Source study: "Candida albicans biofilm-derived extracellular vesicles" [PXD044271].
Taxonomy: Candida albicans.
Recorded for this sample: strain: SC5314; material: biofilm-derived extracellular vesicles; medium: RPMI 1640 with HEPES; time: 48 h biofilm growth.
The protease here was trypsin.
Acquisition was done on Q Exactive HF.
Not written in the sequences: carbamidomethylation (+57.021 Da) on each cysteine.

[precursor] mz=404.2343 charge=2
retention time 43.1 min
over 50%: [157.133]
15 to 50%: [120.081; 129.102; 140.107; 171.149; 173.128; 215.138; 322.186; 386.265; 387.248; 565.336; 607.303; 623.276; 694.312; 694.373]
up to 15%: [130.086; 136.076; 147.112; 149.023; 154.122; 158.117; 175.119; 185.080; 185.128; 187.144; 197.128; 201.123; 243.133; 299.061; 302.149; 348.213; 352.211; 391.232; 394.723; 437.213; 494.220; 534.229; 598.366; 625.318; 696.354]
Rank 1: IEFTAVK, probability 80% / anything else, probability 20%
Precursor neutral mass: 806.454 Da
Fragment assignments:
ion	m/z
imm F	120.08
y1-18	129.10
y1-17	130.09
y1	147.11
y4-17(2+)	201.12
a2	215.14
b2	243.13
y5	565.34
y6	694.37